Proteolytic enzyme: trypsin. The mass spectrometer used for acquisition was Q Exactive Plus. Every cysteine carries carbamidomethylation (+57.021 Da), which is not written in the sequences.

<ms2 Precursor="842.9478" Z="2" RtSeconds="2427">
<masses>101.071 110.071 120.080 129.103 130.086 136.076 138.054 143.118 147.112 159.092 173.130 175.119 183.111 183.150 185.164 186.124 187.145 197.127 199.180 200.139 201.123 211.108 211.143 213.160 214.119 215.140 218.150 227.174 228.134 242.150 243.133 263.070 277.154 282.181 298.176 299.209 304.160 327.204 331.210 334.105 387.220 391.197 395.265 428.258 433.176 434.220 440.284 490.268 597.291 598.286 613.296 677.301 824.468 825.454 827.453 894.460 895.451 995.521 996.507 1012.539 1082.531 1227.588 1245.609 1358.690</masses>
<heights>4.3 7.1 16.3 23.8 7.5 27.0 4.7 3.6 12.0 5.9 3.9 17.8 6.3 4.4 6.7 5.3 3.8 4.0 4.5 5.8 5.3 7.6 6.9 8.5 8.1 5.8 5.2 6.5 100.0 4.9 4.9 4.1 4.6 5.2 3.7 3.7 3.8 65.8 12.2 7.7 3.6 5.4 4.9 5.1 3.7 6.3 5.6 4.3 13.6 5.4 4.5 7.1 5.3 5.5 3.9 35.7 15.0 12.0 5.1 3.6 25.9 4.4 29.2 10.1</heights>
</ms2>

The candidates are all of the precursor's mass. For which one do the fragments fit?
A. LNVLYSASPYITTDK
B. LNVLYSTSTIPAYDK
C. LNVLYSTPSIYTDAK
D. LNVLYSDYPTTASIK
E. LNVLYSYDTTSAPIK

Answer: C, LNVLYSTPSIYTDAK. The matched b and y ions number 8 for A, 9 for B, 12 for C, 8 for D and 8 for E.

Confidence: 0.99
Ions assigned: 228.134 [b2]; 327.204 [b3]; 894.460 [y8]; 1245.609 [y11]; 136.076 [immonium Y]; 1082.531 [y10]; 129.103 [y1-H2O]; 597.291 [y5]; 147.112 [y1]; 995.521 [y9]; 1358.690 [y12]; 213.160 [int. VL]; 214.119 [int. NV]; 211.108 [b2-NH3]; 130.086 [y1-NH3]; 185.164 [int. VL-CO]; 434.220 [y4]; 200.139 [a2]; 440.284 [b4]; 186.124 [int. NV-CO]; 201.123 [y2-NH3]; 218.150 [y2]; 277.154 [int. LY]; 1227.588 [y11-H2O]; 490.268 [int. NVLY]; 298.176 [int. PSI]; 299.209 [a3]